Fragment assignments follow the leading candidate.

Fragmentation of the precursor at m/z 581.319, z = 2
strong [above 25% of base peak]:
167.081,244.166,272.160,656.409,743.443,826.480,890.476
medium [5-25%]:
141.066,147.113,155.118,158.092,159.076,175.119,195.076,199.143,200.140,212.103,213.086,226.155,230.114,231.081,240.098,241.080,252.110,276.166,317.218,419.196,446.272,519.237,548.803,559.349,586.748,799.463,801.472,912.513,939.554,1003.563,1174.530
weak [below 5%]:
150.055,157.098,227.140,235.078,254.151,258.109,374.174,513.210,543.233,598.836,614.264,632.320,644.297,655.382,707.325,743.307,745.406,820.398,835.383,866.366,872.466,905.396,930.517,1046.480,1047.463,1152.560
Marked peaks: y1 = 175.12, y2 = 276.17, y4 = 446.27, y6 = 656.41, y7 = 743.44, y8 = 890.48, y9 = 1003.56, b1 = 159.08, b2 = 272.16, b3 = 419.20, y1-NH3 = 158.09, y8-CH4SO = 826.48, y8-H2O = 872.47, b2-H2O = 254.15, a2 = 244.17
Suggested sequence: [+57.0215]-TLM[+15.9949]SPLGITR, 80%
Neutral mass: 1160.623 Da

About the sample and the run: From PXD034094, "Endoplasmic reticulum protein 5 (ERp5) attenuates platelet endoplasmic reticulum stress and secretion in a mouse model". This sample is of Mus musculus origin. Sample details: genotype: wild type; material: platelet releasate; treatment: thrombin 0.5 U/ml; time: 5 min; sex: male. Protease for the digest: trypsin. Peptides were fragmented with HCD and the spectra were recorded on Q Exactive HF.